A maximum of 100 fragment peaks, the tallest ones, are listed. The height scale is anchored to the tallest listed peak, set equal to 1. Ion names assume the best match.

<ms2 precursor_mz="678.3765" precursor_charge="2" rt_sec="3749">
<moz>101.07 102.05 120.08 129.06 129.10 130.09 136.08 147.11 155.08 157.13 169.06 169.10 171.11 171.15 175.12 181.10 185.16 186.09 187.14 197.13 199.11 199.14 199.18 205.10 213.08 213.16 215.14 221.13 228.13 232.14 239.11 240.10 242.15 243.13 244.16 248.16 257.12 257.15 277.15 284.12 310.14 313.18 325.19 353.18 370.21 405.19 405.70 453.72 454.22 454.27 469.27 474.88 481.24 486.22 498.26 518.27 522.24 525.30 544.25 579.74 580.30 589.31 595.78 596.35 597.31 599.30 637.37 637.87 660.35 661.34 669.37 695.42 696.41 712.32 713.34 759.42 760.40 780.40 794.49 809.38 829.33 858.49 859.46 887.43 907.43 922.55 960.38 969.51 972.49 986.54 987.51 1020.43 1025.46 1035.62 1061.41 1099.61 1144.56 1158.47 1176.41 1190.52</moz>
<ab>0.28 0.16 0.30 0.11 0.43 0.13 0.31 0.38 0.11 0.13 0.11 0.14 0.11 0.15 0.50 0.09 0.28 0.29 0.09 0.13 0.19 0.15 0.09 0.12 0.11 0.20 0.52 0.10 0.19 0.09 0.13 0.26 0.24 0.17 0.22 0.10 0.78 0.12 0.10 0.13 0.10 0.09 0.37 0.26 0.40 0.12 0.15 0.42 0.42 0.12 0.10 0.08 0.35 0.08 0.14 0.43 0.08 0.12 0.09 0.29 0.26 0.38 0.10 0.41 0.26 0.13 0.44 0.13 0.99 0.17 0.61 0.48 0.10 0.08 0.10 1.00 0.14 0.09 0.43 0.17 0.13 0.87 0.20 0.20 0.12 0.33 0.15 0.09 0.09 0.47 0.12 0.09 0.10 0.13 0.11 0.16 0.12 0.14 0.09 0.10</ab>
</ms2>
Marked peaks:
| m/z | ion |
|---|---|
| 101.07 | a1 |
| 169.06 | b2-NH3 |
| 175.12 | y1 |
| 186.09 | b2 |
| 239.11 | b3-H2O |
| 240.10 | b3-NH3 |
| 242.15 | int(GAL) |
| 257.12 | b3 |
| 353.18 | b4-NH3 |
| 370.21 | b4 |
| 454.27 | y4-CH4SO |
| 481.24 | b5-NH3 |
| 498.26 | b5 |
| 518.27 | y4 |
| 589.31 | y5 |
| 596.35 | y6-CH4SO |
| 660.35 | y6 |
| 669.37 | precursor-H2O++ |
| 695.42 | y7-CH4SO |
| 696.41 | b7 |
| 759.42 | y7 |
| 794.49 | y8-CH4SO |
| 858.49 | y8 |
| 922.55 | y9-CH4SO |
| 969.51 | y9-NH3 |
| 986.54 | y9 |
| 1035.62 | y10-CH4SO |
Matches:
1. QGALQVVAAPM(ox)VR (prob. 99%)
Modifications: oxidation on M11
Molecular formula: C58H102N18O17S
Theoretical neutral mass: 1354.7391 Da
Precursor error: -0.5 ppm
Share of listed intensity explained: 47%
Bonds covered: 9 of 12
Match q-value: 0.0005
Precursor neutral mass: 1354.738 Da
Order not shown by the fragments: Q1-G2, P10-V12

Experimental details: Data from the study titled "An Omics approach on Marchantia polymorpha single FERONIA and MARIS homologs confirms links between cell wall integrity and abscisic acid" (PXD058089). Sampled organism(s): Marchantia polymorpha. Conditions of this sample: run type: fraction series; material: thallus with rhizoids; pooled conditions: Tak-1, Tak-2, Mpfer-1, Mpmri-1; extract: strong cation exchange fractionation; fraction: SCX fraction 5. The proteins underwent trypsin digestion. Spectra from Q Exactive Plus, fragmentation method HCD.